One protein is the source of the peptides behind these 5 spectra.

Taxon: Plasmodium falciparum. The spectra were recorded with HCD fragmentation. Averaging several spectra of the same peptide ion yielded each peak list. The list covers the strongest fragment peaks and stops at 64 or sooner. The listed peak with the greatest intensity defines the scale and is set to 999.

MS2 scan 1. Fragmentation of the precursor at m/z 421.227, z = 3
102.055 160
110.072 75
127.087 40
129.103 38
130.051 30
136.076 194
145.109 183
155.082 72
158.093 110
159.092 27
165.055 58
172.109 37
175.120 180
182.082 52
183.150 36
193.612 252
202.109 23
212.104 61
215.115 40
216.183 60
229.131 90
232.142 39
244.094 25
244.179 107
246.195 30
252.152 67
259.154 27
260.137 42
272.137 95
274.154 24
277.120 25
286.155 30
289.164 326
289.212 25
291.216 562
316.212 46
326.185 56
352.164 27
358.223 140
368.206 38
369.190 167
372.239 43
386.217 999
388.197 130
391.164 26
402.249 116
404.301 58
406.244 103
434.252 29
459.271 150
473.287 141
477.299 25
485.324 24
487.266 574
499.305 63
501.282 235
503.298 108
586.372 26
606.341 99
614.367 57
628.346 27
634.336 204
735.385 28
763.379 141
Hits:
  (itraq4)-VNEFEIPGGR 99%
Peak assignments: 386.22: y4, 487.27: b3, 289.16: y3, 193.61: y4^2+, 634.34: b4, 145.11: whole tag, 175.12: y1, 369.19: y4-NH3, 102.06: imm(E), 459.27: a3, 763.38: b5, 358.22: b2, 158.09: y1-NH3, 244.18: b1, 606.34: a4, 272.14: y3-NH3, 155.08: int PG, 499.31: y5, 212.10: int PGG, 216.18: a1, 127.09: int PG-CO, 215.12: y2-NH3, 232.14: y2, 368.21: y4-H2O, 735.39: a5, 628.35: y6, 391.16: int NEF, 244.09: int NE, 277.12: int EF

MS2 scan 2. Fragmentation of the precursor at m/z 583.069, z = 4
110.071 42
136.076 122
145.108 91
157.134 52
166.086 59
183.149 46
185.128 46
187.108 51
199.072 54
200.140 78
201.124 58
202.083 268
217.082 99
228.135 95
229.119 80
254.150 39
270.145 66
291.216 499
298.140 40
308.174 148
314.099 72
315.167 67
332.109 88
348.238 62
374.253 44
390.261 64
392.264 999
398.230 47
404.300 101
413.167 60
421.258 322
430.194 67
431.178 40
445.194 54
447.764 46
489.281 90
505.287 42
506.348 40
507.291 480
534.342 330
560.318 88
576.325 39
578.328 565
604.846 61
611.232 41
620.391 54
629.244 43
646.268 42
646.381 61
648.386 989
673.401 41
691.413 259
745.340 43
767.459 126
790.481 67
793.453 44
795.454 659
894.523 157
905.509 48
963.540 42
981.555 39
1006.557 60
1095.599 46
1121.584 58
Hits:
  (itraq4)-YIINFVSNLDTDVLADTK(itraq4) 99%
Peak assignments: 392.26: y2, 648.39: b4, 795.45: b5, 578.33: y4, 291.22: y1, 507.29: y3, 534.34: b3, 421.26: b2, 202.08: int SN, 691.41: y5, 894.52: b6, 308.17: b1, 767.46: a5, 136.08: imm(Y), 217.08: int DT, 228.14: int IN, 145.11: whole tag, 489.28: y3-H2O, 332.11: int DTD, 560.32: y4-H2O, 229.12: int LD, 200.14: int IN-CO, 314.10: int DTD-H2O, 430.19: int SNLD, 790.48: y6, 315.17: int SNL, 1006.56: y8, 201.12: int LD-CO, 1121.58: y9, 445.19: int LDTD, 620.39: a4, 199.07: int DT-H2O, 157.13: int LA-CO, 187.11: int VS, 905.51: y7, 185.13: int LA, 1095.60: b8, 374.25: y2-H2O, 963.54: b7-H2O, 673.40: y5-H2O, 506.35: a3, 431.18: int DTDV, 254.15: y3^2+, 981.56: b7

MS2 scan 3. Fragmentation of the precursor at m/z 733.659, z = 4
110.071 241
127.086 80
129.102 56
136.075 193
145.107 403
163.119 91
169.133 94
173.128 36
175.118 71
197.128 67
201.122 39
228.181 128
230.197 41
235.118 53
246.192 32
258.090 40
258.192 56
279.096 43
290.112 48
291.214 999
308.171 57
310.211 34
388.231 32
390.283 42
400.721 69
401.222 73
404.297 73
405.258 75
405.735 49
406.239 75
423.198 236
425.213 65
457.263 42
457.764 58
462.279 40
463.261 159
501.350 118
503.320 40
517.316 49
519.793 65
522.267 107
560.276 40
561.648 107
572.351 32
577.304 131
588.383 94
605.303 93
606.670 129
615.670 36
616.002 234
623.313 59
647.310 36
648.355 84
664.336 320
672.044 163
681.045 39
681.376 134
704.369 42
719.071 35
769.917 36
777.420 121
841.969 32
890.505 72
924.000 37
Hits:
  (itraq4)-YDVTVTADK(itraq4)EK(itraq4)YPVLLSNGDK(itraq4) 99%
Peak assignments: 291.21: y1, 145.11: whole tag, 664.34: y5, 423.20: b2, 616.00: b12^3+, 136.08: imm(Y), 463.26: y3, 681.38: b14^3+, 577.30: y4, 777.42: y6, 561.65: b11^3+, 522.27: b3, 169.13: int PV-CO, 605.30: b4-H2O, 648.36: b13^3+, 406.24: y2, 890.51: y7, 197.13: int PV, 623.31: b4, 308.17: b1, 704.37: b5-H2O, 560.28: y4-NH3, 201.12: int VT, 647.31: y5-NH3, 173.13: int VT-CO, 719.07: b15^3+, 310.21: int PVL, 388.23: y2-H2O, 841.97: b11^2+

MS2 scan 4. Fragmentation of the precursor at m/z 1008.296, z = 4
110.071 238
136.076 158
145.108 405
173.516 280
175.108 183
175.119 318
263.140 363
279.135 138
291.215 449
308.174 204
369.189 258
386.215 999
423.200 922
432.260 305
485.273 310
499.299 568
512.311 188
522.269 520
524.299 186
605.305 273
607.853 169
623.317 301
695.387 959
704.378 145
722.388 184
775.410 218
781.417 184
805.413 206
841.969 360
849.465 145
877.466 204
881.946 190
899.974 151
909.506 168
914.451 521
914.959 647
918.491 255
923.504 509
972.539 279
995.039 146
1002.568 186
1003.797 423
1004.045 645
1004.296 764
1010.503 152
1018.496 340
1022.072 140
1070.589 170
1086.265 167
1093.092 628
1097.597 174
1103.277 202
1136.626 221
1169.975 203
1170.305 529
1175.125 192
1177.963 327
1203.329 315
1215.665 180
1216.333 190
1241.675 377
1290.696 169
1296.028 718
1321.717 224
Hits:
  (itraq4)-YDVTVTADK(itraq4)EK(itraq4)YPVLLSNGDK(itraq4)VNEFEIPGGR 99%
Peak assignments: 386.22: y4, 695.39: y11^2+, 423.20: b2, 1004.30: p-NH3^4+ iso1, 1004.05: p-NH3^4+, 1093.09: y19^2+, 499.30: y5, 1170.31: y28^3+, 522.27: b3, 923.50: b12^2+, 1003.80: p-H2O^4+, 145.11: whole tag, 1241.68: y30^3+, 841.97: b11^2+, 1018.50: y9, 1177.96: b26^3+, 175.12: y1, 1203.33: y29^3+, 623.32: b4, 605.31: b4-H2O, 369.19: y4-NH3, 1136.63: y27^3+, 775.41: y7, 308.17: b1, 881.95: y15^2+, 781.42: y13^2+, 722.39: b5, 1215.67: b27^3+, 136.08: imm(Y), 995.04: y17^2+, 704.38: b5-H2O

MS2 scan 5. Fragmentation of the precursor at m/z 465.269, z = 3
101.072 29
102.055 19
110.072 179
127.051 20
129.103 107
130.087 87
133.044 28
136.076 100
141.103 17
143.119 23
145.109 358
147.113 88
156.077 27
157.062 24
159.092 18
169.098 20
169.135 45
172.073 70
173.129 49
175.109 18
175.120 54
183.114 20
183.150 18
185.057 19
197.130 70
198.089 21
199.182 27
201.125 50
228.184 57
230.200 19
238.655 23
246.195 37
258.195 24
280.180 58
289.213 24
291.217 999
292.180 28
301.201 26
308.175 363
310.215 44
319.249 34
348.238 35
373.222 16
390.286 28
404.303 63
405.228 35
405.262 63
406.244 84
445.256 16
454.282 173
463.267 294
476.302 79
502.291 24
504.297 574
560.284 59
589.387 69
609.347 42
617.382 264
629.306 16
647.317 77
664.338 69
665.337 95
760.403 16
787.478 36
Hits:
  (itraq4)-YPVLLSNGDK(itraq4) 99%
Peak assignments: 291.22: y1, 504.30: b3, 308.18: b1, 145.11: whole tag, 463.27: y3, 617.38: b4, 136.08: imm(Y), 406.24: y2, 476.30: a3, 647.32: y5-NH3, 197.13: int PV, 172.07: int NG, 589.39: a4, 664.34: y5, 560.28: y4-NH3, 280.18: a1, 201.13: int LS, 173.13: int LS-CO, 169.14: int PV-CO, 310.22: int PVL, 405.23: b2, 183.11: int LS-H2O, 760.40: y6-NH3, 445.26: y3-H2O

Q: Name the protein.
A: Aminopeptidase N (M1AAP, O96935).

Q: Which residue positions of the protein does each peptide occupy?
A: YDVTVTADKEKYPVLLSNGDK (339-359), YDVTVTADKEKYPVLLSNGDKVNEFEIPGGR (339-369), YPVLLSNGDK (350-359), VNEFEIPGGR (360-369), YIINFVSNLDTDVLADTK (832-849).

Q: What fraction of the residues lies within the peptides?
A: 49 out of 1085 residues (5%).